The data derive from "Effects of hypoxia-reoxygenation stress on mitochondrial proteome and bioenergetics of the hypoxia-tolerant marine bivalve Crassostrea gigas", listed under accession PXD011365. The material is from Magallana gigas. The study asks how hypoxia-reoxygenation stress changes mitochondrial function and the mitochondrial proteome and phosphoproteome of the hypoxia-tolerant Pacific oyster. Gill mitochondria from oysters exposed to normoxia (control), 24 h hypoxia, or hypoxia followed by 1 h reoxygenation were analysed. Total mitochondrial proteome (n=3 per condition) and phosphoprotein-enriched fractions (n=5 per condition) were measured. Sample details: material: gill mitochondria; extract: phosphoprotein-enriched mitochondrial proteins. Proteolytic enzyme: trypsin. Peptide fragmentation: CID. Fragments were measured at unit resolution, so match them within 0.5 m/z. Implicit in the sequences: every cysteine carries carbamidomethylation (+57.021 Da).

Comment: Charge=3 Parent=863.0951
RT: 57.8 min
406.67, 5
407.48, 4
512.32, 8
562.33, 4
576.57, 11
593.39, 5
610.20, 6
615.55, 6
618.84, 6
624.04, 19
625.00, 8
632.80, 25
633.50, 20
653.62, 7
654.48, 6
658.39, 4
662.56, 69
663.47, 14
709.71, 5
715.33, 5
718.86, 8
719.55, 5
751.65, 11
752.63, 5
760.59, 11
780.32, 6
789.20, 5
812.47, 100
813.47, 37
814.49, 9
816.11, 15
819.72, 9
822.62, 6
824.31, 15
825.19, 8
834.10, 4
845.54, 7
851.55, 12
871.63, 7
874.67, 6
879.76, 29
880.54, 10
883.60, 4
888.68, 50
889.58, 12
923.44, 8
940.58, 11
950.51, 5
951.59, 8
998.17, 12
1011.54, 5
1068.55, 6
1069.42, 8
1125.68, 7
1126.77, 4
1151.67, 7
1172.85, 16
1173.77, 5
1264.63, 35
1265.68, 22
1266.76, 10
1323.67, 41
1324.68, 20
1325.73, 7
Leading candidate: LHNDLGTAQSNLPTGGAQPGPSTEPK
ID confidence: confident, 99%
Formula: C109H175N33O40
Monoisotopic mass: 2586.2674 Da
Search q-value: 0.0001
Species: Magallana gigas
Neutral mass: 2586.263 Da
Residues whose order the peaks leave open: L1-L5, G6-A8, S10-N11, P13-T14, P21-E24, P25-K26
Peak annotations:
406.67, 5 ?
407.48, 4 ?
512.32, 8 ?
562.33, 4 ?
576.57, 11 b11++
593.39, 5 b5
610.20, 6 ?
615.55, 6 ?
618.84, 6 ?
624.04, 19 ?
625.00, 8 ?
632.80, 25 b12++
633.50, 20 ?
653.62, 7 ?
654.48, 6 ?
658.39, 4 y6
662.56, 69 y14++
663.47, 14 ?
709.71, 5 ?
715.33, 5 y7
718.86, 8 y15++
719.55, 5 ?
751.65, 11 b15-H2O++
752.63, 5 ?
760.59, 11 b15++
780.32, 6 ?
789.20, 5 ?
812.47, 100 y8
813.47, 37 y8 iso1
814.49, 9 ?
816.11, 15 ?
819.72, 9 ?
822.62, 6 ?
824.31, 15 b17++
825.19, 8 ?
834.10, 4 ?
845.54, 7 ?
851.55, 12 ?
871.63, 7 ?
874.67, 6 ?
879.76, 29 b18-H2O++
880.54, 10 ?
883.60, 4 y18++
888.68, 50 b18++
889.58, 12 ?
923.44, 8 ?
940.58, 11 y9
950.51, 5 b9
951.59, 8 ?
998.17, 12 y21++
1011.54, 5 y10
1068.55, 6 y11
1069.42, 8 ?
1125.68, 7 y12
1126.77, 4 y12 iso1
1151.67, 7 b11
1172.85, 16 b24++
1173.77, 5 ?
1264.63, 35 b12
1265.68, 22 b12 iso1
1266.76, 10 ?
1323.67, 41 y14
1324.68, 20 y14 iso1
1325.73, 7 ?